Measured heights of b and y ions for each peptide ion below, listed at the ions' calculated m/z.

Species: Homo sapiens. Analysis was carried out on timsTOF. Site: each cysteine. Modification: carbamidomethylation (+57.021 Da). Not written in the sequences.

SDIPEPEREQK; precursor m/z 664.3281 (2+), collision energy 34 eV
413.20 56 b4
786.41 92 y6
915.45 100 y7
924.44 35 b8
1012.51 21 y8

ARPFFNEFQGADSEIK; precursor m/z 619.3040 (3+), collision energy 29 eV
505.25 58 b8^2
591.30 42 y5
619.29 45 y11^2
619.34 29 b5
719.36 100 y7
733.38 34 b6
847.42 10 y8
862.42 30 b7

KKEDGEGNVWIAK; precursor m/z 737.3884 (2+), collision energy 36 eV
386.24 45 b3
517.31 100 y4
687.33 41 b6
787.45 31 y7
957.46 78 b9
1143.54 41 b10
1345.67 59 y12

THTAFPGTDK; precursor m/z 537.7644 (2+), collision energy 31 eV
239.11 85 b2
340.16 64 b3
411.20 65 b4
420.21 53 y4
517.26 54 y5
558.27 50 b5
664.33 21 y6
735.37 83 y7
836.41 100 y8

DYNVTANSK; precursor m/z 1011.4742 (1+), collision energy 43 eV
279.10 68 b2
393.14 73 b3
419.22 59 y4
520.27 100 y5
664.29 32 b6
778.34 75 b7

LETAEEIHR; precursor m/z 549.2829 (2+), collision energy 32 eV
243.13 31 b2
344.18 45 b3
415.22 34 b4
425.26 57 y3
544.26 46 b5
554.30 52 y4
673.30 6 b6
683.35 36 y5
754.38 100 y6
855.43 99 y7
984.47 48 y8

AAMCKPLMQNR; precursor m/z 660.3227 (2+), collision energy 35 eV
274.12 28 b3
434.15 50 b4
548.26 35 y4
562.25 13 b5
661.35 10 y5
758.40 100 y6
772.38 44 b7
886.49 13 y7
1046.52 46 y8
1177.56 26 y9

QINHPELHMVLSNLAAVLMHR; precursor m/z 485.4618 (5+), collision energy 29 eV
312.18 90 y2
443.22 86 y3
485.25 99 b8^2
550.77 48 b9^2
556.30 63 y4
556.31 52 y10^2
600.30 86 b10^2
655.37 100 y5
656.85 61 b11^2
700.36 56 b12^2
726.41 90 y6
797.45 53 y7
832.43 75 b7

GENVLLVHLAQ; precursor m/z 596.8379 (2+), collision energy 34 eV
301.11 76 b3
468.26 63 y4
567.32 52 y5
680.41 100 y6
793.49 47 y7
862.48 45 b8

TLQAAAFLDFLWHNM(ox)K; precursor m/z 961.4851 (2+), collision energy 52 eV
343.20 84 b3
408.19 100 y3
414.23 98 b4
545.25 54 y4
556.31 59 b6
703.38 52 b7
731.33 62 y5
816.46 59 b8
844.41 71 y6
991.48 38 y7
1106.51 71 y8
1219.59 57 y9
1366.66 79 y10
1508.74 29 y12

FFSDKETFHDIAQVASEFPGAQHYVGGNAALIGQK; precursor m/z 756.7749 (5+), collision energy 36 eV
332.19 54 y3
445.28 80 y4
627.77 90 b10^2
629.40 55 y6
783.86 100 b13^2
814.48 59 y8
833.40 75 b14^2
912.43 49 b16^2
976.95 50 b17^2
1022.52 49 y20^2
1190.65 28 y12

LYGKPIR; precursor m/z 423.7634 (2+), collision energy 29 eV
288.20 26 y2
513.35 30 y4
570.37 75 y5
672.41 29 b6
733.44 100 y6

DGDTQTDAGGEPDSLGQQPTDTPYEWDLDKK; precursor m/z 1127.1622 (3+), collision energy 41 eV
517.19 96 b5
597.30 87 y9^2
618.24 11 b6
647.82 20 y10^2
705.33 98 y11^2
733.26 100 b7
804.30 83 b8
804.38 23 y13^2
804.43 39 y6
861.32 72 b9
868.41 83 y14^2
932.44 55 y15^2
1017.49 66 y17^2
1047.39 38 b11
1061.01 69 y18^2
1288.59 54 y23^2
1324.11 54 y24^2
1346.50 49 b14
1381.62 50 y25^2
1432.15 40 y26^2
1459.58 27 b15
1604.22 48 y29^2

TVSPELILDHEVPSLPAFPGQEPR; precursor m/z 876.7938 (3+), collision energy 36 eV
342.18 27 y6^2
415.71 100 y7^2
499.76 56 y9^2
553.30 72 b10^2
556.30 53 y10^2
617.82 98 b11^2
648.34 75 y12^2
683.35 92 y6
740.42 50 b7
762.40 31 y14^2
998.51 68 y9
1001.52 91 y18^2
1105.59 65 b10
1214.63 73 y22^2